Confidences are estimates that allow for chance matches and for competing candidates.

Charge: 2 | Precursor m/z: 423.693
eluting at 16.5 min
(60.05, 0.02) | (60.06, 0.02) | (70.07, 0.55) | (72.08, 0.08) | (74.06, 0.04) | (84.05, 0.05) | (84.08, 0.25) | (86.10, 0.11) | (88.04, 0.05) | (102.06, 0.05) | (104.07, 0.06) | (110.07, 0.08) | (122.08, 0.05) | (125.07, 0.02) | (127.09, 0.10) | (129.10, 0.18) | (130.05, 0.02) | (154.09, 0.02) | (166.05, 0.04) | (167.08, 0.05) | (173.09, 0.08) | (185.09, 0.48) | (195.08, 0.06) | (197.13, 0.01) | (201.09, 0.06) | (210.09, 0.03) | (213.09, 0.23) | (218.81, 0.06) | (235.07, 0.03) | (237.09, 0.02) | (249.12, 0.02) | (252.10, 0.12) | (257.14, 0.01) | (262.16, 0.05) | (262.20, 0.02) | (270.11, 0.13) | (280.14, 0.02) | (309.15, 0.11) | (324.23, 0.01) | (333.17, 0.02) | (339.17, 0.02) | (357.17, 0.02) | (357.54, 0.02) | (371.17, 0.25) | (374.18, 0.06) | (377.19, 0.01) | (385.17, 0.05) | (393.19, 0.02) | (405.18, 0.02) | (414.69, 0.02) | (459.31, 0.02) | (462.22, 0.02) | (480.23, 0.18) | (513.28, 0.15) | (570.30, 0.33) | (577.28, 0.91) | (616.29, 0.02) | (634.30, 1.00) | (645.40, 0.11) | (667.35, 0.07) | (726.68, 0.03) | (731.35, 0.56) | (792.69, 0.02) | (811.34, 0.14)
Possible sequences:
- DPGPSRAM(+15.99)	very strong
Formula: C33H55N11O13S
Calculated mass: 845.3702 Da
Cleavages seen: 7 of 7
Taxon: Homo sapiens
Measured neutral mass: 845.371 Da
Order not shown by the fragments: none
Ion assignments:
- 60.05: imm S
- 70.07: imm P
- 88.04: a1
- 102.06: y1-CH4SO
- 166.05: y1
- 173.09: y2-CH4SO
- 185.09: a2
- 195.08: b2-H2O
- 213.09: b2
- 237.09: y2
- 252.10: b3-H2O
- 270.11: b3
- 280.14: y5-H2O++
- 357.17: y7-H2O++
- 393.19: y3
- 414.69: p-H2O++
- 462.22: y4-H2O
- 480.23: y4
- 513.28: y5-CH4SO
- 570.30: y6-CH4SO
- 577.28: y5
- 616.29: y6-H2O
- 634.30: y6
- 667.35: y7-CH4SO
- 731.35: y7

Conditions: Sample from Homo sapiens. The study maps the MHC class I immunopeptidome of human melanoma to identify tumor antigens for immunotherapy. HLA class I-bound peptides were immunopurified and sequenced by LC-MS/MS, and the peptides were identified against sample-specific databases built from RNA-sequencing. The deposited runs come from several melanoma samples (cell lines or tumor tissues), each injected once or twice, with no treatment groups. Experimental condition: extract: MHC class I immunoprecipitated peptides. Enzyme field: none; sample not digested. For these measurements the instrument was orbitrap.